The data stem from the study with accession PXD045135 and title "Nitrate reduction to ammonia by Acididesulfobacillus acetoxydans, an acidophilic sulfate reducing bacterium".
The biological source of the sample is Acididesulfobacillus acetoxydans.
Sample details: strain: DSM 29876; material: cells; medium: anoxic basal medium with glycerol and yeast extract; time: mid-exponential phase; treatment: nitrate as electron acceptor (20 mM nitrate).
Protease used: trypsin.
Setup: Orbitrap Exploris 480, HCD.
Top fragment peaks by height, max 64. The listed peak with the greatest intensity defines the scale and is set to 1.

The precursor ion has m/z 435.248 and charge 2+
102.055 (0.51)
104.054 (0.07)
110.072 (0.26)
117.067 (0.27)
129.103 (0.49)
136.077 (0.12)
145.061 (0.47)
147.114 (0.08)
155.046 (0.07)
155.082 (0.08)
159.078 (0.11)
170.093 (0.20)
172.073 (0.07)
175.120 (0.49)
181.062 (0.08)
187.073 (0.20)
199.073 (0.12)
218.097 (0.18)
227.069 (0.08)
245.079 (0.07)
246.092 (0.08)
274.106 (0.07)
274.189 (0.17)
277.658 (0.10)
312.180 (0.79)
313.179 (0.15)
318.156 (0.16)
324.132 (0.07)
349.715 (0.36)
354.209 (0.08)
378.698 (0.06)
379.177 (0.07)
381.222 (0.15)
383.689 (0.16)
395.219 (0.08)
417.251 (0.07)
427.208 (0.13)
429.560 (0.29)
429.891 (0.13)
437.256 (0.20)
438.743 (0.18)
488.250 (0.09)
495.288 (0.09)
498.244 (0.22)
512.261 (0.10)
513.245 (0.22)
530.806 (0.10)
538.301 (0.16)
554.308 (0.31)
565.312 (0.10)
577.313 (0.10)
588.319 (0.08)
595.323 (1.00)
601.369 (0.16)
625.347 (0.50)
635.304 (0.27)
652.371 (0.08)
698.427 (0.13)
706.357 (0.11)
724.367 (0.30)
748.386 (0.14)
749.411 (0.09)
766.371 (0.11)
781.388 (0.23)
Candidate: GNPGVAGAVK (0.90)
Formula: C37H64N12O12; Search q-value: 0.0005; Protein's organism: Acididesulfobacillus acetoxydans; Measured neutral mass: 868.481 Da; Order not shown by the fragments: G1-N2, G4-V9
Fragment annotation:
ion	m/z
y1-H2O	129.103
y1	147.114
b2-NH3	155.046
b2	172.073
y8++	349.715
y7	601.369
y8	698.427
b9-NH3	706.357
Apparently also in the isolation window: SGEGTYVR/2 at m/z 434.71, with b2 145.061, y1 175.120, b3 274.106, y2 274.189, y3 437.256, y4 538.301, y5 595.323, y6 724.367, y7 781.388